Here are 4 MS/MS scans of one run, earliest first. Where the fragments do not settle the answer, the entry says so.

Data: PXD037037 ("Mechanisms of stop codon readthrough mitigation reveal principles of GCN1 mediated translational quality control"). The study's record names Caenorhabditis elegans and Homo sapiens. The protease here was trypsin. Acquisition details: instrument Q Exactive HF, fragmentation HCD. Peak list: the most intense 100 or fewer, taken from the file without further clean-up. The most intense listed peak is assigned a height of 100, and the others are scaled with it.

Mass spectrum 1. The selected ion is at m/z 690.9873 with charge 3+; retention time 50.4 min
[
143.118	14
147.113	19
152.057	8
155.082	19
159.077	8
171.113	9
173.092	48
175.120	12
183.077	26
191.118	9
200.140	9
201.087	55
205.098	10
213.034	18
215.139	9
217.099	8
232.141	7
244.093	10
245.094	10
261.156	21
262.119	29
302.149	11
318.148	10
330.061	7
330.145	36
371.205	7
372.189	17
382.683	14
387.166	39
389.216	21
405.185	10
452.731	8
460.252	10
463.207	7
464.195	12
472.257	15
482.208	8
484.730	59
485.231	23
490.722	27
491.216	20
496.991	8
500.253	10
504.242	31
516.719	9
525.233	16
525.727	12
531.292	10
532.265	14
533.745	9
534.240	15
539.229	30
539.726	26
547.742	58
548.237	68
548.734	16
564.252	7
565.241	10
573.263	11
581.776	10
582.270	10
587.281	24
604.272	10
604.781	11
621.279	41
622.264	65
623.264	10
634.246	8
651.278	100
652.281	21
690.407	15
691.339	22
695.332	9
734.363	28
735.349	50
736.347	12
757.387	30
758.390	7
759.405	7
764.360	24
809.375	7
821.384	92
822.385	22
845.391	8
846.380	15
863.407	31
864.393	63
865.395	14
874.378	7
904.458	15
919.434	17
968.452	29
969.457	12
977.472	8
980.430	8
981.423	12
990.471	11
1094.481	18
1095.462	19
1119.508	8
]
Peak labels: 159.077 b2; 175.120 y1; 232.141 y2; 463.207 y4; 482.208 b9-H2O++; 491.216 b9++; 532.265 b5; 539.229 b10-H2O++; 539.726 b10-H2O++ isotope; 548.237 b10++; 548.734 b10++ isotope; 564.252 y5; 604.781 b11++; 621.279 y6; 695.332 b6; 734.363 y7; 845.391 y8-H2O; 846.380 y8-NH3; 863.407 y8; 981.423 b9; 1095.462 b10
Match: TGVHHYN(+0.98)GNNIELGTAC(+57.02)GR
Estimated probability: 35%
Not ruled out: TGVHHYNGN(+0.98)NIELGTAC(+57.02)GR (prob. 20%); TGVHHYNGNN(+0.98)IELGTAC(+57.02)GR (prob. 10%); none of these (prob. 35%)
These differ only in where the modification sits.

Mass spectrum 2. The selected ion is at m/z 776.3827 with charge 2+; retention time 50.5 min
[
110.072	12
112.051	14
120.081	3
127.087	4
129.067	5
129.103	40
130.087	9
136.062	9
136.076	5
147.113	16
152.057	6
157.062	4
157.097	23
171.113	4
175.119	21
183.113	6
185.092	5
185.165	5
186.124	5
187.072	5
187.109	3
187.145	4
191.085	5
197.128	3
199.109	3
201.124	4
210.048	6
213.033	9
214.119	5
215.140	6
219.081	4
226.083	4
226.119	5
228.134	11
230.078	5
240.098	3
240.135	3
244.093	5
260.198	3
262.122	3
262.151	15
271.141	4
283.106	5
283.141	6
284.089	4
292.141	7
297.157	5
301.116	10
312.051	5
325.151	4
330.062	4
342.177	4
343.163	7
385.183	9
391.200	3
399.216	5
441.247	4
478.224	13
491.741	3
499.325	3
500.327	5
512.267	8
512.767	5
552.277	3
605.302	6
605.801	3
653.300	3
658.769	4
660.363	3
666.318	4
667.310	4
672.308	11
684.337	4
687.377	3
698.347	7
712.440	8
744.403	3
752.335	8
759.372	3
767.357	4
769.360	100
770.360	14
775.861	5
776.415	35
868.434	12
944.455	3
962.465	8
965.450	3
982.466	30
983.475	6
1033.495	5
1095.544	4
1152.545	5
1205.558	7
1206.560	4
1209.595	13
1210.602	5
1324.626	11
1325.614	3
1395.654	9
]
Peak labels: 110.072 immonium H; 129.103 a2; 157.097 b2; 171.113 internal-VA; 175.119 y1; 186.124 internal-NV-CO; 187.072 internal-AD; 197.128 internal-VP; 214.119 internal-NV; 228.134 b3; 230.078 internal-DGG; 244.093 internal-ADG; 262.151 y2; 292.141 internal-PH(+57.02); 301.116 internal-ADGG; 325.151 b4-H2O; 342.177 internal-GGIN; 343.163 b4; 391.200 y3; 478.224 y4; 491.741 y8++; 552.277 b7-H2O; 605.302 y11++; 605.801 y11++ isotope; 666.318 b8-H2O; 667.310 b8-NH3; 672.308 y5; 684.337 b8; 698.347 y13++; 752.335 y6-NH3; 769.360 y6; 770.360 y6 isotope; 868.434 y7; 965.450 y8-NH3; 982.466 y8; 983.475 y8 isotope; 1095.544 y9; 1209.595 y11; 1210.602 y11 isotope; 1324.626 y12; 1395.654 y13
Match: GVADGGINVPH(+57.02)SESR
Estimated probability: 90%
Chemical formula: C63H102N22O24
Monoisotopic mass: 1550.7437 Da
Error: +4.6 ppm

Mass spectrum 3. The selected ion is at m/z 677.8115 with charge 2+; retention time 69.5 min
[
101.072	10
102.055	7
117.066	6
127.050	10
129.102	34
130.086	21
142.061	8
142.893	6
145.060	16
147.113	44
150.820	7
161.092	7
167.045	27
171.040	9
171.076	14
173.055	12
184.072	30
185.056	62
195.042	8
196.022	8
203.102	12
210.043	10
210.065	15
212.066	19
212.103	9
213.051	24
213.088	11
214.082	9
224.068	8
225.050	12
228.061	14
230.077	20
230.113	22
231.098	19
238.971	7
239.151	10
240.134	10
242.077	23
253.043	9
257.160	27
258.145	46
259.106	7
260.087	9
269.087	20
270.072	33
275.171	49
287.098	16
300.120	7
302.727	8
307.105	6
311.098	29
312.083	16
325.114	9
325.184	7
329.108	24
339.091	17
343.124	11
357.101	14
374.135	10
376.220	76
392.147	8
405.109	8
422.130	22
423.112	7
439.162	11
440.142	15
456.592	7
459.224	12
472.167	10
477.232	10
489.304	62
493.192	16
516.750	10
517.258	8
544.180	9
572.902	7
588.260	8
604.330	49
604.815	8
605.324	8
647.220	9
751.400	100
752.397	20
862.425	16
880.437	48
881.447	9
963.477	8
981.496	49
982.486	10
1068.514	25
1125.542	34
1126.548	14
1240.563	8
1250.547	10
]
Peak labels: 101.072 immonium Q; 102.055 immonium E; 117.066 internal-GS-CO; 127.050 internal-GS-H2O; 129.102 y1-H2O; 130.086 y1-NH3; 145.060 internal-GS; 147.113 y1; 173.055 internal-N(+0.98)G; 203.102 internal-TE-CO; 212.066 b2-H2O; 212.103 internal-TQ-H2O; 213.051 b2-NH3; 213.088 internal-TE-H2O; 230.077 b2; 230.113 internal-TQ; 231.098 internal-TE; 242.077 internal-N(+0.98)GS-H2O; 257.160 y2-H2O; 258.145 y2-NH3; 259.106 a3; 260.087 internal-N(+0.98)GS; 269.087 b3-H2O; 270.072 b3-NH3; 275.171 y2; 287.098 b3; 357.101 b4-NH3; 374.135 b4; 376.220 y3; 392.147 internal-EFD; 477.232 internal-FDLT; 489.304 y4; 493.192 internal-TEFD; 604.330 y5; 751.400 y6; 752.397 y6 isotope; 862.425 y7-H2O; 880.437 y7; 881.447 y7 isotope; 963.477 y8-H2O; 981.496 y8; 1068.514 y9; 1125.542 y10; 1126.548 y10 isotope; 1240.563 y11
Match: NN(+0.98)GSTEFDLTQK
Estimated probability: 95%
Not ruled out: N(+0.98)NGSTEFDLTQK (prob. 5%)
These differ only in where the modification sits.
Chemical formula: C56H87N15O24
Monoisotopic mass: 1353.6048 Da
Error: +2.7 ppm

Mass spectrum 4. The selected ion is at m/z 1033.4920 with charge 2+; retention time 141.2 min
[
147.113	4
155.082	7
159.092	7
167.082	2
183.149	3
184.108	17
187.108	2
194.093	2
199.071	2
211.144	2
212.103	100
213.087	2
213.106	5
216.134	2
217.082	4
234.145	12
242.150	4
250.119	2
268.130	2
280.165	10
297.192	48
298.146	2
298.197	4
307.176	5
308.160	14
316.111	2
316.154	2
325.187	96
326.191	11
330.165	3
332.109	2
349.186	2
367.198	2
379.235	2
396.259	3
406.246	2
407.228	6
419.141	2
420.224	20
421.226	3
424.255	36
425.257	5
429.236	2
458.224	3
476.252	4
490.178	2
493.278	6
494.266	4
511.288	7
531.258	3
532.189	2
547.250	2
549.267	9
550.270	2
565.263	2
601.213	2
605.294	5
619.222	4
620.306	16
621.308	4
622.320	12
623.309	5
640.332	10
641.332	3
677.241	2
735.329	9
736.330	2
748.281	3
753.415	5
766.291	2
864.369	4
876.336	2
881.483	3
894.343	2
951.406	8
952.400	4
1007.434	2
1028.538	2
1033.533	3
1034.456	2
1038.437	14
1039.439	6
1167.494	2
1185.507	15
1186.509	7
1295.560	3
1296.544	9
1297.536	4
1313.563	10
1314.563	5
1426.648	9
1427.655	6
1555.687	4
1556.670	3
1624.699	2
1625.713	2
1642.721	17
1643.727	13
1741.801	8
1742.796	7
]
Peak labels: 147.113 y1; 159.092 immonium W; 199.071 internal-SE-H2O; 216.134 y2-H2O; 217.082 internal-SE; 234.145 y2; 242.150 internal-IQ; 330.165 internal-ISE; 332.109 internal-SED; 396.259 a4; 406.246 b4-H2O; 407.228 b4-NH3; 419.141 internal-SSED; 420.224 y3; 421.226 y3 isotope; 424.255 b4; 425.257 b4 isotope; 458.224 internal-SEIQ; 476.252 internal-IQFS; 493.278 b5-H2O; 494.266 b5-NH3; 511.288 b5; 531.258 y4-H2O; 549.267 y4; 550.270 y4 isotope; 620.306 y5; 621.308 y5 isotope; 622.320 b6-H2O; 623.309 b6-NH3; 640.332 b6; 641.332 b6 isotope; 735.329 y6; 736.330 y6 isotope; 753.415 b7; 864.369 y7; 951.406 y8; 1028.538 b9; 1038.437 y9; 1039.439 y9 isotope; 1167.494 y10-H2O; 1185.507 y10; 1186.509 y10 isotope; 1295.560 y11-H2O; 1296.544 y11-NH3; 1297.536 y11-NH3 isotope; 1313.563 y11; 1314.563 y11 isotope; 1426.648 y12; 1427.655 y12 isotope; 1555.687 y13; 1624.699 y14-H2O; 1625.713 y14-H2O isotope; 1642.721 y14; 1643.727 y14 isotope
Match: (+26.02)-NGLISEIQFSSEDAEWSK
Estimated probability: 70%
Not ruled out: none of these (prob. 30%)